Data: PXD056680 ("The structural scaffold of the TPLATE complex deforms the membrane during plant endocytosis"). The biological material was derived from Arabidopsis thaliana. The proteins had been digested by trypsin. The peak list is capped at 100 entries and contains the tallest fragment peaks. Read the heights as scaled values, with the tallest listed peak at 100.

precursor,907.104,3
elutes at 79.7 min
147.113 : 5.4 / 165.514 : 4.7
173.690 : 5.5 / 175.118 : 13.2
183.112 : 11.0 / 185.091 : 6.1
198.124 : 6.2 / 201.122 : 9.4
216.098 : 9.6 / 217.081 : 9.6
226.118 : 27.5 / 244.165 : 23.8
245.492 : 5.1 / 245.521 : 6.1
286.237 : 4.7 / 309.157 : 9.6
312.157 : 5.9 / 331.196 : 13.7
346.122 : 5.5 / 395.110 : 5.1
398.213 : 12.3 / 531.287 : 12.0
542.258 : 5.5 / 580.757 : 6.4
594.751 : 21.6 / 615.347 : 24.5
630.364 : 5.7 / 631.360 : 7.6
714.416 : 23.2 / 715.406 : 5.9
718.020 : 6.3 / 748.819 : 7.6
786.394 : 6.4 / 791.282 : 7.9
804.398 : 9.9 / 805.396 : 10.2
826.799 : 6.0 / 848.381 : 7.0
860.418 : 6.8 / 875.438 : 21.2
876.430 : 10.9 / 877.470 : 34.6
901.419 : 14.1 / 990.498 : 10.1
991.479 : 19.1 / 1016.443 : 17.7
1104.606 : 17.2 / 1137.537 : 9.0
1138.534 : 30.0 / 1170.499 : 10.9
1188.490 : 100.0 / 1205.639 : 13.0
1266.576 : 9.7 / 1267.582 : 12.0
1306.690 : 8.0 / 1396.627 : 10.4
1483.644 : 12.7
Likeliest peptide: PSGRPGSFDDGDPQTTNLYVGNLSPK
Confidence: 0.99
Mods: none
Chemical formula: C117H179N33O42
Calculated mass: 2718.2885 Da
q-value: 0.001
Cleavage: one end was not made by the enzyme
Residues whose order the peaks leave open: P1-S2, G3-R4, P5-F8, G11-D12, P13-Q14, N17-L18, G21-N22
Fragment assignments: 147.113 (y1), 244.165 (y2), 331.196 (y3), 615.347 (y6), 714.416 (y7), 877.470 (y8), 1104.606 (y10), 1205.639 (y11), 1306.690 (y12), 185.091 (b2), 398.213 (b4), 786.394 (b8), 901.419 (b9), 1016.443 (b10), 1188.490 (b12), 594.751 (b12^2), 1138.534 (b22^2), 1170.499 (b12-H2O), 748.819 (b15-H2O^2), 183.112 (int(LS-H2O)), 198.124 (int(PQ-CO)), 201.122 (int(LS)), 216.098 (int(TN)), 226.118 (int(PQ)), 542.258 (int(PQTTN))